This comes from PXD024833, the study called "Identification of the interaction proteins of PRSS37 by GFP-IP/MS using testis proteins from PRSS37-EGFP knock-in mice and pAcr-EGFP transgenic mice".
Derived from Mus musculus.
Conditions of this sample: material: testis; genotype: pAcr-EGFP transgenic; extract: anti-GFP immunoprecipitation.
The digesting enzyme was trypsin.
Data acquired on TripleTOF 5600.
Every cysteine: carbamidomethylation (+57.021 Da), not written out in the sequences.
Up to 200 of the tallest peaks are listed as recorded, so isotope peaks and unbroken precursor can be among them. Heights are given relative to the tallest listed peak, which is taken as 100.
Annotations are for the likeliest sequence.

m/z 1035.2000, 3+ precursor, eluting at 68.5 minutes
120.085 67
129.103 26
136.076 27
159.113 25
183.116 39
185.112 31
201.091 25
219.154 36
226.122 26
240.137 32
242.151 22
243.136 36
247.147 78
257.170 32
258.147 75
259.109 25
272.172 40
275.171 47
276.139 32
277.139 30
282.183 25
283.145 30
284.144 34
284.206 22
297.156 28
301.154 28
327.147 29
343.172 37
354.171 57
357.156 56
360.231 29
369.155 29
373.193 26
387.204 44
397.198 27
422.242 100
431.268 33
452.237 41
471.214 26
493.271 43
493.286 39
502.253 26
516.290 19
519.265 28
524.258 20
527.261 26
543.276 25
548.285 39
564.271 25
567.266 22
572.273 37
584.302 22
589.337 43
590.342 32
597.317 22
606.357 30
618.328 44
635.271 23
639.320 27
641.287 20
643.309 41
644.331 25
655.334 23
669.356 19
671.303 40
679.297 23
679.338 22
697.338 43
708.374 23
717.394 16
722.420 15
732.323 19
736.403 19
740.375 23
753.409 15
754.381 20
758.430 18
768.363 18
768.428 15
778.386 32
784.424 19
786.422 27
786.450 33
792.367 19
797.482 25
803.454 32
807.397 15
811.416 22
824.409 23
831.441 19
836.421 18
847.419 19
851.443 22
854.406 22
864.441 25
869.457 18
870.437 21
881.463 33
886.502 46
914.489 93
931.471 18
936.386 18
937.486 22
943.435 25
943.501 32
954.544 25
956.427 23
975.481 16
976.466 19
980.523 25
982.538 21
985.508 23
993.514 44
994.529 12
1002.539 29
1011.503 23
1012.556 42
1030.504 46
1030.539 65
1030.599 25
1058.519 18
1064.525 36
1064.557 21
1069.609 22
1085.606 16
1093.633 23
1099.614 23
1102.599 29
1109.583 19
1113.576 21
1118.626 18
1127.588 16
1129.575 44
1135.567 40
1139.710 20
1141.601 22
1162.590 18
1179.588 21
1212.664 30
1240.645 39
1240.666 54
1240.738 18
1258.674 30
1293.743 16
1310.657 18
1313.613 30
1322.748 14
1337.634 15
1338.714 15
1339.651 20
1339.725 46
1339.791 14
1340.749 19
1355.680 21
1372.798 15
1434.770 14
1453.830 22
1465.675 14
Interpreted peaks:
y2 +QK 275.171
y3 +F 422.242
y4 +A 493.271
y5 +L 606.357
y7 +EE 864.441
y9 +AE 1064.525
y10 +A 1135.567
y13 +NSE 1465.675
b2 +VF 247.147
b3 +L 360.231
b4 +A 431.268
b8 943.501
b9 +S 1030.539
b10 +P 1127.588
b11 +L 1240.666
b12 +V 1339.725
y1-H2O 129.103
y2-NH3 258.147
y5-NH3 589.337
y6-H2O 717.394
y7-NH3 847.419
y8-H2O 975.481
y8-NH3 976.466
y9-NH3++ 524.258
b10-H2O 1109.583
b23-H2O++ 1240.645
a9 1002.539
y5-NH3 M+1 590.342
First choice: VFLALFDHSPLVISVNSEAAEEELAFQK
Est. probability: 99%
Calculated monoisotopic mass: 3102.5914 Da; Precursor error: -4.2 ppm; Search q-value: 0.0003; Protein: RIMS-binding protein 3 (Rimbp3, Q3V0F0); Species: Mus musculus; Precursor neutral mass: 3102.578 Da